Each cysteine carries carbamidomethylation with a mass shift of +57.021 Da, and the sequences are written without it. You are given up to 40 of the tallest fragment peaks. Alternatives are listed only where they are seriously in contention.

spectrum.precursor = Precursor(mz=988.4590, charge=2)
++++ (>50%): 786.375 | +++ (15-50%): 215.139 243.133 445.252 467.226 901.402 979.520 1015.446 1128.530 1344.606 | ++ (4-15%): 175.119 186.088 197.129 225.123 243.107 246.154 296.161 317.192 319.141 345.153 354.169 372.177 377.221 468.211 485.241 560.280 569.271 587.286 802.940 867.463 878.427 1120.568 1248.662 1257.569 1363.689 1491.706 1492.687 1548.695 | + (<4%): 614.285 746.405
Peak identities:
y1: 175.119
y2: 246.154
y3: 317.192
y4: 445.252
y5: 560.280
y7: 786.375
y8: 901.402
y9: 1015.446
y10: 1128.530
y11: 1257.569
y12: 1344.606
y14: 1548.695
b2: 243.133
b5: 485.241
b2-H2O: 225.123
b3-H2O: 296.161
b5-H2O: 467.226
b5-NH3: 468.211
a2: 215.139
internal-AN: 186.088
internal-ANG: 243.107
internal-NGF: 319.141
Best match: EIANGFSELNDPEDQAAR (99%)
PTMs: none
Monoisotopic mass: 1974.8919 Da
Error: +5.8 ppm
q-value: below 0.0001
Measured neutral mass: 1974.903 Da
Stretches of unproven order: E1-I2, A3-N4, P12-E13

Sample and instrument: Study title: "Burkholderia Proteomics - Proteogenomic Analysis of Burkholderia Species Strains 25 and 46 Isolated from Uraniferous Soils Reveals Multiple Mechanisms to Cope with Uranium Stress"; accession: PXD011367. Sample origin: Burkholderia sp. H5.7(2011). The peptides come from proteins digested with trypsin. The instrument was Q Exactive.